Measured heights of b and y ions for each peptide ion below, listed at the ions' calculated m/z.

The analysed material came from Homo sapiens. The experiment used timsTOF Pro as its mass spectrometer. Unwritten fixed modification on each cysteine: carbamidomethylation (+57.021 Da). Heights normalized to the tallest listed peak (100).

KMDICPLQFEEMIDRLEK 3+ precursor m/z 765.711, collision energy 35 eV
324.646(89%) "b5^2"
429.714(87%) "b7^2"
488.254(60%) "b4"
545.341(54%) "y4"
648.284(100%) "b5"
660.367(50%) "y5"
773.452(70%) "y6"
858.421(57%) "b7"
904.492(37%) "y7"
960.982(36%) "y15^2"
986.480(54%) "b8"
1010.489(61%) "b16^2"
1018.495(55%) "y16^2"
1075.010(92%) "b17^2"
1309.646(82%) "y10"
1391.633(55%) "b11"

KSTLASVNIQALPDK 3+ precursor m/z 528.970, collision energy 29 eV
272.160(34%) "y5^2"
359.193(100%) "y3"
430.266(37%) "b4"
457.769(52%) "b9^2"
472.277(34%) "y4"
499.287(58%) "y9^2"
501.303(55%) "b5"
543.314(34%) "y5"
588.335(33%) "b6"
671.372(55%) "y6"
784.456(23%) "y7"
801.446(14%) "b8"
898.499(29%) "y8"
914.531(38%) "b9"

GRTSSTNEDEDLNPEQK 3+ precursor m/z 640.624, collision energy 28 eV
308.158(100%) "y5^2"
402.210(42%) "b4"
404.214(45%) "y3"
474.704(48%) "b9^2"
486.735(65%) "y8^2"
489.242(36%) "b5"
501.267(98%) "y4"
539.226(34%) "b10^2"
590.289(37%) "b6"
596.739(77%) "b11^2"
615.310(54%) "y5"
704.332(84%) "b7"
728.394(55%) "y6"
823.350(54%) "b15^2"
833.375(39%) "b8"
843.421(36%) "y7"
948.402(36%) "b9"
972.463(45%) "y8"
1077.444(43%) "b10"
1087.490(31%) "y9"
1192.471(25%) "b11"
1216.533(37%) "y10"

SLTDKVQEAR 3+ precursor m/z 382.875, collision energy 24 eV
246.156(49%) "y2"
365.714(73%) "y6^2"
375.199(65%) "y3"
417.198(39%) "b4"
423.227(34%) "y7^2"
473.751(97%) "y8^2"
503.257(61%) "y4"
602.326(100%) "y5"
730.421(63%) "y6"
845.448(30%) "y7"
946.495(18%) "y8"

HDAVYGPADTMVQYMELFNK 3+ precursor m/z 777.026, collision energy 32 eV
261.156(53%) "y2"
324.130(63%) "b3"
406.190(100%) "b8^2"
408.224(58%) "y3"
514.228(100%) "b10^2"
521.308(55%) "y4"
586.262(43%) "b5"
643.283(46%) "b6"
650.351(10%) "y5"
781.391(54%) "y6"
811.373(21%) "b8"
840.363(68%) "b15^2"
926.400(64%) "b9"
944.455(48%) "y7"
1027.448(20%) "b10"
1072.513(42%) "y8"

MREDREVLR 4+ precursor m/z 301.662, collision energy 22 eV
288.203(60%) "y2"
336.711(75%) "y5^2"
387.271(43%) "y3"
458.746(100%) "y7^2"
516.314(19%) "y4"
532.218(42%) "b4"

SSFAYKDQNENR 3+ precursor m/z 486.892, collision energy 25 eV
289.162(100%) "y2"
533.749(44%) "y8^2"
569.268(50%) "y9^2"
642.778(72%) "b11^2"
642.802(54%) "y10^2"
660.306(68%) "y5"
775.333(26%) "y6"
903.428(21%) "y7"

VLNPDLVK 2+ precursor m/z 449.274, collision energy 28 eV
327.203(33%) "b3"
359.265(32%) "y3"
424.255(35%) "b4"
474.292(66%) "y4"
539.282(27%) "b5"
571.345(100%) "y5"
652.366(29%) "b6"
685.388(78%) "y6"
751.435(28%) "b7"
798.472(30%) "y7"